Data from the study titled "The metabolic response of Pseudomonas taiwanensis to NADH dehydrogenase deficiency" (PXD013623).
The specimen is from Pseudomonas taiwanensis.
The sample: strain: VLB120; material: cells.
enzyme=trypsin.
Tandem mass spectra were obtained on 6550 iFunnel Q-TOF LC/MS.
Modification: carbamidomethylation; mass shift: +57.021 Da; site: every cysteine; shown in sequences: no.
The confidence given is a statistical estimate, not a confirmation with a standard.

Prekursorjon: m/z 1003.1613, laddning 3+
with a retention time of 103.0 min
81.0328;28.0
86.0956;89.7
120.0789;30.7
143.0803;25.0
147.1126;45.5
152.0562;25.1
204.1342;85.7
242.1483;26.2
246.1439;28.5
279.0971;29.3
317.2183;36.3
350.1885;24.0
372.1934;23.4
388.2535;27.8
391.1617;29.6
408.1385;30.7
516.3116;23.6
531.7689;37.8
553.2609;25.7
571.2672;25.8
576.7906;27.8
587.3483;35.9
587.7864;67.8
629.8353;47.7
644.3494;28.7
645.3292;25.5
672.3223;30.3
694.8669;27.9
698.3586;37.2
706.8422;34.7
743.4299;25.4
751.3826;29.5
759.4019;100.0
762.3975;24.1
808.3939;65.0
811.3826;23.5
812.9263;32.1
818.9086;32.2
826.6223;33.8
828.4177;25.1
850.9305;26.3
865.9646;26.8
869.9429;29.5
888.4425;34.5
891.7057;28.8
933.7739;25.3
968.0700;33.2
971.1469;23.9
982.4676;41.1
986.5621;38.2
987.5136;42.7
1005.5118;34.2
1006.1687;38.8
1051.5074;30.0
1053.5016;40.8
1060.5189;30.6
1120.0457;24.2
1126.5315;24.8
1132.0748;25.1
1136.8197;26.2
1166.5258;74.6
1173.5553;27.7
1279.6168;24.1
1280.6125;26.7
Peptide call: TFGDHLGVAFQLVDDLLDYEGDAQALGK, very likely
Formula: C135H203N33O45
Calculated monoisotopic mass: 3006.4611 Da
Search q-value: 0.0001
Order not shown by the fragments: T1-Q11, L12-D15, G21-D22
Peak labels: [(86.0956, "immonium L/I"), (120.0789, "immonium F"), (147.1126, "y1+"), (204.1342, "y2+"), (242.1483, "internal ALG"), (317.2183, "y3+"), (388.2535, "y4+"), (408.1385, "internal DYE"), (516.3116, "y5+"), (587.3483, "y6+"), (759.4019, "y8+"), (808.3939, "b15++"), (888.4425, "y9+"), (1051.5074, "y10+"), (1060.5189, "b19++"), (1132.0748, "y21-NH3++"), (1166.5258, "y11+"), (1173.5553, "b11+"), (1279.6168, "y12+"), (1280.6125, "y12+ iso1")]